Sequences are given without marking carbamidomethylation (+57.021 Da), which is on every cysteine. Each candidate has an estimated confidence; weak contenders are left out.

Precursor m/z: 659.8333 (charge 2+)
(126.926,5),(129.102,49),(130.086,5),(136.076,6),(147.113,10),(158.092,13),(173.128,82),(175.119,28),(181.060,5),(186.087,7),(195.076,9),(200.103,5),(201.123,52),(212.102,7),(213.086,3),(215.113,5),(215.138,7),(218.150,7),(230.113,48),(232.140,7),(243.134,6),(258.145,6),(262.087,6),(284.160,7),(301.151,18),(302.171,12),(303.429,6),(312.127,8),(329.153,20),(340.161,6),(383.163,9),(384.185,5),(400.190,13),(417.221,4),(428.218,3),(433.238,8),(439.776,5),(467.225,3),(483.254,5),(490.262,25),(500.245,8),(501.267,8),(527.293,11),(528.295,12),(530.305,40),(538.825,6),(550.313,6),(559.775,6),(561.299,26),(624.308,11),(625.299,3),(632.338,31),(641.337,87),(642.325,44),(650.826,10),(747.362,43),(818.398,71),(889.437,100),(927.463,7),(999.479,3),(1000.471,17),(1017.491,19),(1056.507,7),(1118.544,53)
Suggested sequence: TVTQAADAAGSQAK (almost certain, 99%)
Precursor error: -0.3 ppm
Backbone bonds with an ion: 11 of 13
Precursor neutral mass: 1317.652 Da
Residues the ladder does not order: T1-V2, S11-Q12
Interpreted peaks: 129.102 y1-18, 130.086 y1-17, 147.113 y1, 173.128 a2, 200.103 QA internal, 201.123 b2, 212.102 TQ-18 internal, 218.150 y2, 230.113 TQ internal, 284.160 b3-18, 301.151 TQA internal, 302.171 b3, 433.238 y4, 483.254 b5-18, 490.262 y5, 500.245 y11-18^2+, 501.267 b5, 559.775 y12^2+, 561.299 y6, 632.338 y7, 650.826 prec-18^2+, 747.362 y8, 818.398 y9, 889.437 y10, 999.479 y11-18, 1000.471 y11-17, 1017.491 y11, 1118.544 y12

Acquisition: Peptides were produced with trypsin as the protease. Fragmentation = HCD.